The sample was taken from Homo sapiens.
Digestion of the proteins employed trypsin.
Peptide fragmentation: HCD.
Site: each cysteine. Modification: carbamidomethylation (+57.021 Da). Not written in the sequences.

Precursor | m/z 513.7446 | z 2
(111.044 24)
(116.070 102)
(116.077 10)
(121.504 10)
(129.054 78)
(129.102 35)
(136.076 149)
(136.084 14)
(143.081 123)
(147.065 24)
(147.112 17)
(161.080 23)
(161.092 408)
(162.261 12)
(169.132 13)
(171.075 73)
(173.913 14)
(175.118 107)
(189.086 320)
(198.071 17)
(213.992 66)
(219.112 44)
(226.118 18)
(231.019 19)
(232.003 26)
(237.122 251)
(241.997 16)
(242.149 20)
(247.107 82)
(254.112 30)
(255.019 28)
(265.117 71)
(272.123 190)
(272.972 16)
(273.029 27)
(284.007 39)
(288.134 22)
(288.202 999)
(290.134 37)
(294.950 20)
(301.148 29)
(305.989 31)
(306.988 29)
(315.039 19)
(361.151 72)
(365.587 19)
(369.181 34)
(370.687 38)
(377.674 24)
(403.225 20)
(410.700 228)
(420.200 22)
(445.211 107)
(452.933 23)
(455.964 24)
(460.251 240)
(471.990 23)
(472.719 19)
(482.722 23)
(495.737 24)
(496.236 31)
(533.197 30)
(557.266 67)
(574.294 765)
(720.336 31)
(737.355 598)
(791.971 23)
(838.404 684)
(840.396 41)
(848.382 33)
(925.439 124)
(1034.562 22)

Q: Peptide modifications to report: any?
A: No reportable modification.

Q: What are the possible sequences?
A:
- TSTYNGDIR, probability 99%

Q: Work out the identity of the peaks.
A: 136.076 -> immonium Y | 161.092 -> a2 | 171.075 -> b2-H2O | 175.118 -> y1 | 189.086 -> b2 | 237.122 -> internal TY-CO | 247.107 -> internal TY-H2O | 265.117 -> internal TY | 272.123 -> b3-H2O | 288.202 -> y2 | 290.134 -> b3 | 369.181 -> y6++ | 403.225 -> y3 | 410.700 -> y7-H2O++ | 460.251 -> y4 | 557.266 -> y5-NH3 | 574.294 -> y5 | 737.355 -> y6 | 838.404 -> y7 | 925.439 -> y8

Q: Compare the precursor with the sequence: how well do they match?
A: Taking 513.7462 as the calculated m/z, the error equals -3.1 ppm.

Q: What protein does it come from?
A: Protein phosphatase 1 regulatory inhibitor subunit 16B (PPP1R16B, Q96T49), residues 379 to 387.

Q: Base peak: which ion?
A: The ion at m/z 288.202 is y2, corresponding to the last 2 residues (IR), charge 1+.

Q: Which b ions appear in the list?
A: b2 and b3.